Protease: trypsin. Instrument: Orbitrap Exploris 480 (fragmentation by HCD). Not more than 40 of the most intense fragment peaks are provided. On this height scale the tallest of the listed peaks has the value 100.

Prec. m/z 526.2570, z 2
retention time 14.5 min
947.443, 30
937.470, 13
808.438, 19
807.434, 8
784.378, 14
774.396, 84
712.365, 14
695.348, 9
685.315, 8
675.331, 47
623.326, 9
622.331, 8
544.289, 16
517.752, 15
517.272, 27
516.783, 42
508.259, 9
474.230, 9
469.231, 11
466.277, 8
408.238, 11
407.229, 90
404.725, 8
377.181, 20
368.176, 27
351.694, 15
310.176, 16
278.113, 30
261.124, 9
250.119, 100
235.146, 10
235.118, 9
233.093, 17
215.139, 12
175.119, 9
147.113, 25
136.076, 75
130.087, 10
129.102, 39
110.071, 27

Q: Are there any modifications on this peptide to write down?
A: Nope.

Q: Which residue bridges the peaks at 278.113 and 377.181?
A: With a residue mass of 99.068, valine (V) matches the gap of 99.068.

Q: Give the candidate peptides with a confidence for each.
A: NYVMHPYK
Confidence: confident

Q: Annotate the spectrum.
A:
110.071,immonium H
129.102,y1-H2O
130.087,y1-NH3
136.076,immonium Y
147.113,y1
235.118,int. HP
250.119,a2
261.124,int. PY
278.113,b2
310.176,y2
368.176,int. VMH
377.181,b3
407.229,y3
469.231,y7 2+
544.289,y4
675.331,y5
774.396,y6
937.470,y7

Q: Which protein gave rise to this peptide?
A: Peptide chain release factor 2 (prfB, F0RAG7, Cellulophaga lytica), residues 319 to 326.

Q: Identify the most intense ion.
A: Identity of m/z 250.119: a2 - the first 2 residues (NY), charge 1+, minus CO.